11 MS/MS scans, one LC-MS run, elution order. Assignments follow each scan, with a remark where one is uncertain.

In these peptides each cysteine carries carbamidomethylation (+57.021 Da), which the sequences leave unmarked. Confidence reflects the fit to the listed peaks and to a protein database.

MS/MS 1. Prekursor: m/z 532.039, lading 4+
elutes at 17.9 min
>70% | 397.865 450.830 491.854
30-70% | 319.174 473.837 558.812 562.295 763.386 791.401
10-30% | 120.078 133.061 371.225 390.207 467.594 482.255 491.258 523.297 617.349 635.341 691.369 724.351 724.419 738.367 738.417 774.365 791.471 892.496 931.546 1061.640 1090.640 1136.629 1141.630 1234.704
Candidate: LGEPRPVAAATAVTTGAATAGSR
Conf.: probable, 90%
Could also be: none found
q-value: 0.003
What each peak is:
319.174 → y3
390.207 → y4
491.258 → y5
562.295 → y6
791.401 → y9
617.349 → b13(2+)
774.365 → y9-NH3
523.297 → b11-H2O(2+)
558.812 → b12-H2O(2+)

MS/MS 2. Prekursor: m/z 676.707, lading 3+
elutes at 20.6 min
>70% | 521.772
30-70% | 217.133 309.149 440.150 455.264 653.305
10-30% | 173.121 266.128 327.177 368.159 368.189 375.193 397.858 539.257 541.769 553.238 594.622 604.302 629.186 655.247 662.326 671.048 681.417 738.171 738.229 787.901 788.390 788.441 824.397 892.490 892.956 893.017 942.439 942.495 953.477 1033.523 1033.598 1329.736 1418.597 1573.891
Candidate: MLTAHQLSLSHQLLPPNK
Conf.: possible, 60%
Could also be: none found
What each peak is:
455.264 → y4
681.417 → y6
1033.598 → y9
892.490 → y16(2+)
1329.736 → y12-NH3
217.133 → a2

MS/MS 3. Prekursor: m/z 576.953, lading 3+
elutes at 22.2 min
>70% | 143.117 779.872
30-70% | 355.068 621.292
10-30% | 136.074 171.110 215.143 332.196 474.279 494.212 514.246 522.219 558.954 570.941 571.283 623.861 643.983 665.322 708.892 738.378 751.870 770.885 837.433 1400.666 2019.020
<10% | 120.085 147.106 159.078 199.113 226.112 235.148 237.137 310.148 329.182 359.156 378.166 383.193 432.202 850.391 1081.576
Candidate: GLGTASDKENVESFFK
Conf.: possible, 60%
Could also be: none found
What each peak is:
665.322 → y11(2+)
1400.666 → y12
779.872 → y14(2+)
171.110 → b2
329.182 → b4
738.378 → y6-H2O
143.117 → a2
571.283 → p-NH3(3+)

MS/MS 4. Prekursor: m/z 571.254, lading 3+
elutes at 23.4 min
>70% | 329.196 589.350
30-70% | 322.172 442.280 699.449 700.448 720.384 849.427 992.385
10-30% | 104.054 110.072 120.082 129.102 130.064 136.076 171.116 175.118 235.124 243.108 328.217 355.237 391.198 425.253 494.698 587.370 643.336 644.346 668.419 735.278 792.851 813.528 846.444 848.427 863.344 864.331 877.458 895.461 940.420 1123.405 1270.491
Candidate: GHFDYDQEMFLGPR
Conf.: confident, 99%
Could also be: none found
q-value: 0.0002
What each peak is:
175.118 → y1
329.196 → y3
442.280 → y4
589.350 → y5
720.384 → y6
849.427 → y7
735.278 → b6
863.344 → b7
992.385 → b8
1123.405 → b9
1270.491 → b10
425.253 → y4-NH3
104.054 → imm M
110.072 → imm H
120.082 → imm F
136.076 → imm Y

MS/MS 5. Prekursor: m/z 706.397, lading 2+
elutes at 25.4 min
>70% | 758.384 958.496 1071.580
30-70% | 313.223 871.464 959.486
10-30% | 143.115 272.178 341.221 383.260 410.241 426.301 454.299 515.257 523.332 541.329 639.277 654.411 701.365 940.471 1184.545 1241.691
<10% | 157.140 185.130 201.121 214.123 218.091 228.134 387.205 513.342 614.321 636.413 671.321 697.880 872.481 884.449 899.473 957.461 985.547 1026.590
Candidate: VAGLLSLGSVENPR
Conf.: confident, 99%
Could also be: none found
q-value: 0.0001
What each peak is:
515.257 → y4
614.321 → y5
701.365 → y6
758.384 → y7
871.464 → y8
958.496 → y9
1071.580 → y10
1241.691 → y12
228.134 → b3
341.221 → b4
454.299 → b5
541.329 → b6
654.411 → b7
1026.590 → b11
940.471 → y9-H2O
523.332 → b6-H2O
636.413 → b7-H2O
313.223 → a4
513.342 → a6
697.880 → p-NH3(2+)

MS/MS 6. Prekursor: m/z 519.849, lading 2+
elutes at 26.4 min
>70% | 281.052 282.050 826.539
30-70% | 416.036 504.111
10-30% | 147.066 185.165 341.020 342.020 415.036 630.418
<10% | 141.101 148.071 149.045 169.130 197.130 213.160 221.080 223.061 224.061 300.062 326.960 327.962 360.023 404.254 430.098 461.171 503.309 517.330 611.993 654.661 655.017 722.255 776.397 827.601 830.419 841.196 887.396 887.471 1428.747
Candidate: LVPVLISGIK
Conf.: probable, 90%
Could also be: none found
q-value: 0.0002
What each peak is:
404.254 → y4
517.330 → y5
630.418 → y6
826.539 → y8
213.160 → b2
185.165 → a2

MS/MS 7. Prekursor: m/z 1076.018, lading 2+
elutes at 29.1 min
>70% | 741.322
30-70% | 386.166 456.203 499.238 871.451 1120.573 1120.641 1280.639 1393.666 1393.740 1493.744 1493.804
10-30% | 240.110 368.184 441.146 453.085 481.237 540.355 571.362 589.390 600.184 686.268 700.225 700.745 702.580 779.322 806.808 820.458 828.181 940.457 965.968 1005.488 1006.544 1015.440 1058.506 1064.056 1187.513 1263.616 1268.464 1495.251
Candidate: GEAQLCVLCDSVTEESIIK
Conf.: possible, 60%
Could also be: none found
What each peak is:
1120.573 → y10
1393.666 → y12
386.166 → b4
871.451 → b8
481.237 → b5-H2O
741.322 → b7-NH3

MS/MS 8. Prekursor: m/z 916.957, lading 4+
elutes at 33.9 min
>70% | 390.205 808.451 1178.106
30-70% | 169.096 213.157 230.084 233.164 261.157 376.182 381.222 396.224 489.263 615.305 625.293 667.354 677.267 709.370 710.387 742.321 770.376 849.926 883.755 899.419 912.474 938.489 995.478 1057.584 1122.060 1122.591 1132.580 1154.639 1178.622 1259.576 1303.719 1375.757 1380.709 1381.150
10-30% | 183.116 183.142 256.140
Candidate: IFEVEGTENYQLTETLVGHEGPVWQVAWAHPK
Conf.: probable, 90%
Could also be: none found
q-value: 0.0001
What each peak is:
381.222 → y3
709.370 → y6
808.451 → y7
1122.591 → y9
849.926 → y15(2+)
1178.106 → y21(2+)
1380.709 → y24(2+)
261.157 → b2
390.205 → b3
489.263 → b4
233.164 → a2
376.182 → int. FEV

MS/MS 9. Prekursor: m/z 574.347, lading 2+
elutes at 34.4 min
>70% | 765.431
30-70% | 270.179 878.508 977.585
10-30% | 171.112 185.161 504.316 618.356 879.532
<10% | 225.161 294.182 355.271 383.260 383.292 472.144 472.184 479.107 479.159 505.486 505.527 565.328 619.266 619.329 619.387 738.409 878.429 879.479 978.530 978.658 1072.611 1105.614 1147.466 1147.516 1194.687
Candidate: GLVIFNPLFK
Conf.: confident, 99%
Could also be: none found
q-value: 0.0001
What each peak is:
294.182 → y2
504.316 → y4
618.356 → y5
765.431 → y6
878.508 → y7
977.585 → y8
171.112 → b2
270.179 → b3
383.260 → b4
355.271 → a4
565.328 → p-H2O(2+)

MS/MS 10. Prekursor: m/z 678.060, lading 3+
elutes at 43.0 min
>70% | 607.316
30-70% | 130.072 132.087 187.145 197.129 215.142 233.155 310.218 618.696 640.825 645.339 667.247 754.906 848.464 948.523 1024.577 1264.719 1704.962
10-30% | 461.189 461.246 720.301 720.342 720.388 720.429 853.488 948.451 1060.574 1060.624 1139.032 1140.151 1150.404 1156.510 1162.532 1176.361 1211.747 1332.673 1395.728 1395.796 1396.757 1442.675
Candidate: TILPVIMGFLVQLPEHPK
Conf.: probable, 90%
Could also be: none found
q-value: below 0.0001
What each peak is:
607.316 → y5
848.464 → y7
1060.624 → y9
1264.719 → y11
1395.728 → y12
754.906 → y13(2+)
1704.962 → y15
215.142 → b2
197.129 → b2-H2O
310.218 → b3-H2O
187.145 → a2

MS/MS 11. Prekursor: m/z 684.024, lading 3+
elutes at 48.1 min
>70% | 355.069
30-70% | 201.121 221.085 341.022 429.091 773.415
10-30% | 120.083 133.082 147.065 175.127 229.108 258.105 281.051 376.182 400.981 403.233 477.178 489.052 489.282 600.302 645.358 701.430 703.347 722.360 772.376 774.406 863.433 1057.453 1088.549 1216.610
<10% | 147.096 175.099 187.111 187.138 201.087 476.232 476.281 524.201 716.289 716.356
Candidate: DIFITMLQESVQELVER
Conf.: probable, 90%
Could also be: none found
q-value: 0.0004
What each peak is:
403.233 → y3
645.358 → y5
773.415 → y6
1088.549 → y9
1216.610 → y10
376.182 → b3
600.302 → y10-NH3(2+)
722.360 → y12-NH3(2+)
703.347 → b6-H2O
201.121 → a2
120.083 → imm F

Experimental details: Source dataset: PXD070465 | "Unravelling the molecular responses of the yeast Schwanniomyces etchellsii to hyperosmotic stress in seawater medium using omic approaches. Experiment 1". Cells lysed, protein cleaned on 1D SDS-PAGE gel, trypsin digestion; nanoLC C18, 45 min gradient, TripleTOF 6600plus in SWATH mode, spectral library from gel slices. Conditions of this sample: organism: Schwanniomyces etchellsii; strain: CECT 11406; material: yeast cells. The protease used was trypsin. The mass spectrometer used for acquisition was TripleTOF 6600+.